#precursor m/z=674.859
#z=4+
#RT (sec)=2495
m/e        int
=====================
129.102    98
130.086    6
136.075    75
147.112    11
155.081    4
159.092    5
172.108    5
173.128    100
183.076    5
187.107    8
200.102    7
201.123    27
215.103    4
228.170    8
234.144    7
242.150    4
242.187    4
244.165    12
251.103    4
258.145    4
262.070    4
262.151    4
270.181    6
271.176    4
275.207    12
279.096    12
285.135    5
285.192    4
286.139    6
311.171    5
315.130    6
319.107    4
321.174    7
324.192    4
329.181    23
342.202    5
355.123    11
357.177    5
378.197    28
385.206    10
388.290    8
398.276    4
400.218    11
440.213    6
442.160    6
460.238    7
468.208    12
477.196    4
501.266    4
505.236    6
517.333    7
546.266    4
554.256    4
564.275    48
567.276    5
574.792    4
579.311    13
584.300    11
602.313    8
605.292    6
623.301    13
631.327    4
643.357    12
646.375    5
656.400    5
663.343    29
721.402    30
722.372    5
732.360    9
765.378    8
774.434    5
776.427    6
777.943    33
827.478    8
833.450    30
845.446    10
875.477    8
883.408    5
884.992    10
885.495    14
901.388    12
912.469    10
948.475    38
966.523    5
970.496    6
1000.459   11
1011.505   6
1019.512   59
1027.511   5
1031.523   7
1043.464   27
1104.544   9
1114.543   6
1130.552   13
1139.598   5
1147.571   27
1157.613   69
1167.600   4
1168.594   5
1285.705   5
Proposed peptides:
1. [Carbamyl]-VKETTYYDVLGVKPNATQEELKK (prob. 0.99)
Share of listed intensity explained: 42%; Bond coverage: 19 of 22; From protein: DnaJ homolog subfamily A member 1 (DNAJA1, P31689); Protein positions: 2-24; Organism: Homo sapiens; Observed mass: 2695.407 Da; Stretches of unproven order: V1-K2, G11-V12, P14-N15
Annotated peaks: 129.102 (y1-H2O); 130.086 (y1-NH3); 136.075 (imm Y); 147.112 (y1); 270.181 (internal VLG); 271.176 (b2); 275.207 (y2); 285.192 (internal GVK); 385.206 (internal DVLG); 388.290 (y3); 398.276 (internal LGVK); 400.218 (b3); 442.160 (internal YYD); 460.238 (internal KETT); 501.266 (b4); 517.333 (y4); 579.311 (y10++); 584.300 (b15+++); 602.313 (b5); 643.357 (y11++); 646.375 (y5); 721.402 (y13++); 765.378 (b6); 774.434 (y6); 777.943 (y14++); 827.478 (y15++); 875.477 (y7); 884.992 (y16++); 885.495 (y16++ isotope); 966.523 (y17++); 1043.464 (b8); 1139.598 (y10-H2O); 1157.613 (y10); 1285.705 (y11)

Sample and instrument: The specimen is from Homo sapiens. Protease for the digest: trypsin. MS/MS fragmentation: HCD.